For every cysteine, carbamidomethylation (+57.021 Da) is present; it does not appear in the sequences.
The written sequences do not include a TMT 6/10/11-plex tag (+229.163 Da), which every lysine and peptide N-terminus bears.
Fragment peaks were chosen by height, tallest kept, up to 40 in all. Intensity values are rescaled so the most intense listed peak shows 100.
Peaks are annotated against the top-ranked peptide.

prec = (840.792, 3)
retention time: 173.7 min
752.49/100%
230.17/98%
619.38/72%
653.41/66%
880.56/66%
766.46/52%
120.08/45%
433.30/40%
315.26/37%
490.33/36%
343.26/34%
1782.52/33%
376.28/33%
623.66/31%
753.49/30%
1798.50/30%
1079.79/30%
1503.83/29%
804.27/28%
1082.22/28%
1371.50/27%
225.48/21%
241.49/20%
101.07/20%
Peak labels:
752.49 b4
619.38 y4
653.41 b3
880.56 b5
766.46 y5
120.08 F immonium
433.30 y2
315.26 a1
490.33 b2
343.26 b1
376.28 y1
753.49 b4 M+1
804.27 b12^2+
Suggested sequence: IFYVQLTVGNNEFFGEGK
Assignment confidence: 99%
Intensity explained: 63%
Bond coverage: 10 of 17
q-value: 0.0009
Source protein: Double-stranded RNA-binding protein Staufen homolog 2 (Stau2, Q8CJ67)
Position in protein: 145-162
Neutral mass: 2519.354 Da

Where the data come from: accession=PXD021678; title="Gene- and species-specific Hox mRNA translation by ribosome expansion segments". Material from Mus musculus was analysed. Sample conditions: strain: FVB; material: embryo lysate; time: embryonic day 11.5; extract: 4xS1m aptamer RNA pulldown, RNase A eluate. Digested with trypsin. The mass spectrometer used was LTQ Orbitrap Elite, with HCD as the fragmentation method. Fragment masses are of low resolution, good to about 0.5 m/z.